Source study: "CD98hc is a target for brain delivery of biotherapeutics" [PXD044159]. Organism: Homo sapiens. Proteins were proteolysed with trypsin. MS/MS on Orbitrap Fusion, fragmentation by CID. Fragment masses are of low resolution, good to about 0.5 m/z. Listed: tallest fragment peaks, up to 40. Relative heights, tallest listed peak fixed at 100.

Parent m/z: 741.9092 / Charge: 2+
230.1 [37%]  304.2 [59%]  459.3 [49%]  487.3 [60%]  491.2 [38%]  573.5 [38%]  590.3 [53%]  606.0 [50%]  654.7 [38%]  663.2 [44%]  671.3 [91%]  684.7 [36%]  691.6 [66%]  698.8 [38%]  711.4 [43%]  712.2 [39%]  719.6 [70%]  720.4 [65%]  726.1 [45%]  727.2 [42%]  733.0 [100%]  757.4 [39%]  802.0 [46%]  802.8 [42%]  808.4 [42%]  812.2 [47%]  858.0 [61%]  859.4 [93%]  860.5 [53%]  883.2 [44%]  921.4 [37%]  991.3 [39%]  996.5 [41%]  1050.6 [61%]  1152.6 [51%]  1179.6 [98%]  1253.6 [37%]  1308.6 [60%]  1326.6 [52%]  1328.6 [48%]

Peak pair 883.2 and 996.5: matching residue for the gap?
The match is leucine or isoleucine (L/I): gap 113.3, residue mass 113.1.

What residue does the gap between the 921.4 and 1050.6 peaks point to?
Peak-to-peak difference 129.2; matches glutamate (E), residue mass 129.0.

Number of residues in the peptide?
Peptide length = 11 residues.

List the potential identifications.
(tmt)-TGVLAHLEEER
Assignment confidence: 0.99

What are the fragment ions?
304.2 [y2]; 459.3 [a3]; 487.3 [b3]; 671.3 [b5]; 733.0 [prec-H2O²⁺]; 808.4 [b6]; 812.2 [y6]; 883.2 [y7]; 921.4 [b7]; 996.5 [y8]; 1050.6 [b8]; 1152.6 [y10]; 1179.6 [b9]; 1308.6 [b10]

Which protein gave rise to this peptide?
Myosin-11 (MYH11, P35749), residues 772 to 782.

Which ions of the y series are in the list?
y2, y6, y7, y8 and y10.

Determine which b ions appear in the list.
b3, b5, b6, b7, b8, b9 and b10.

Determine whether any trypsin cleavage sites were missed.
Count: 0.